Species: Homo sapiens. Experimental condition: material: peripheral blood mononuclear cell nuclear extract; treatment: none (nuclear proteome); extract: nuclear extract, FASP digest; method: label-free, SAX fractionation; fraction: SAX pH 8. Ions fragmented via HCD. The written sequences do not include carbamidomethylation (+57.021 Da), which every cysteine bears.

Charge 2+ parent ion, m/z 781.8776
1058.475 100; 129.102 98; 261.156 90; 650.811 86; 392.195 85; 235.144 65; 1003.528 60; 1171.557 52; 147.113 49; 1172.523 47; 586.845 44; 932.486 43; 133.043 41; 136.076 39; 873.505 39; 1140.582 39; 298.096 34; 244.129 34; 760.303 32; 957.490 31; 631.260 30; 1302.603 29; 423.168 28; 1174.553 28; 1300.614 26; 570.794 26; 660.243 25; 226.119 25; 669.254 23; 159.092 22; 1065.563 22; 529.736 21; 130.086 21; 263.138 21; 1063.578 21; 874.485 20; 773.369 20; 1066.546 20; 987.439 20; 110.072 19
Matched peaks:
147.113	y1 +K
261.156	y2 +N
392.195	y3 +M
932.486	y8
1003.528	y9 +A
1140.582	y10 +H
570.794	y10²⁺
1300.614	y11 +C
650.811	y11²⁺
263.138	b2 +YV
423.168	b3 +C
631.260	b5 +HA
760.303	b6 +E
987.439	b8 +LN
1058.475	b9 +A
529.736	b9²⁺
1171.557	b10 +I
1302.603	b11 +M
129.102	y1-H2O
130.086	y1-NH3
244.129	y2-NH3
235.144	a2
773.369	prec-NH3²⁺
298.096	CH internal
110.072	immonium H
133.043	immonium C(cam)
136.076	immonium Y
Suggested sequence: YVCHAELNAIMNK
Confidence in the match: firm
PTMs: only the fixed ones | Formula: C67H107N19O20S2 | Calculated mass: 1561.7381 Da | Mass error: +1.6 ppm | Species: Homo sapiens | Precursor neutral mass: 1561.741 Da